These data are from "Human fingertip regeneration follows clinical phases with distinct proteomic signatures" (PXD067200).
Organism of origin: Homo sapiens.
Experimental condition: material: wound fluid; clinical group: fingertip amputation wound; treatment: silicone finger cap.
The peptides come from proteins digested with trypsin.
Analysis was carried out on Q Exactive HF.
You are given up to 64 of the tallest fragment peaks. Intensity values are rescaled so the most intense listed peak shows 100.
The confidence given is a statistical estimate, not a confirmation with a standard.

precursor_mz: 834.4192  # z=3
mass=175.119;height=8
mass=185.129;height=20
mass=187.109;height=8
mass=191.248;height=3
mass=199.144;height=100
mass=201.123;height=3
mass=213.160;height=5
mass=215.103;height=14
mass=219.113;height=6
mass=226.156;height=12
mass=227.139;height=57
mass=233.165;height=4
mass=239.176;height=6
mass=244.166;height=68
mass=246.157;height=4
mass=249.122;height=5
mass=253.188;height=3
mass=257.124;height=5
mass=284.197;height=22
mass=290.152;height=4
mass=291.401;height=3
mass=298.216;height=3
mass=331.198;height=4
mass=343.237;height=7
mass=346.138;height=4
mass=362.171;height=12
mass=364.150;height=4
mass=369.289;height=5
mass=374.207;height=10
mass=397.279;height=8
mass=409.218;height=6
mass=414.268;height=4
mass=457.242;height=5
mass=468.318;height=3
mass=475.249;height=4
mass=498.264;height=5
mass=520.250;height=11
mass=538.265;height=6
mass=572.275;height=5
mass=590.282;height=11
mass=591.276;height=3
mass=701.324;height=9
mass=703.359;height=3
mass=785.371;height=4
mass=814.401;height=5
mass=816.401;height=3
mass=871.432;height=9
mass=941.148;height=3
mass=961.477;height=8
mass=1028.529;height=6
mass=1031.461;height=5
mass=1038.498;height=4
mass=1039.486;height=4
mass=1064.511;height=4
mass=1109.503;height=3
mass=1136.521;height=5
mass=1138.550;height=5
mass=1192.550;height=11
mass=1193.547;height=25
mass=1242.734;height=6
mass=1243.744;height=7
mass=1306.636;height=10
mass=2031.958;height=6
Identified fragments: 244.17 = y2, 343.24 = y3, 414.27 = y4, 1028.53 = y9, 1064.51 = y19²⁺, 227.14 = b2, 374.21 = b3, 475.25 = b4, 590.28 = b5, 703.36 = b6, 226.16 = y2-H2O, 457.24 = b4-H2O, 572.28 = b5-H2O, 814.40 = b7-H2O, 199.14 = a2, 187.11 = DV-CO internal, 213.16 = VL internal, 215.10 = DV internal, 219.11 = AF internal, 249.12 = FT internal, 290.15 = AFA internal, 346.14 = FTD-H2O internal, 364.15 = FTD internal
Assignment: [Delta:H(2)C(2)]-SLFTDLEAENDVLHC[Carbamidomethyl]VAFAVPK (low, 40%)
Neutral mass: 2500.236 Da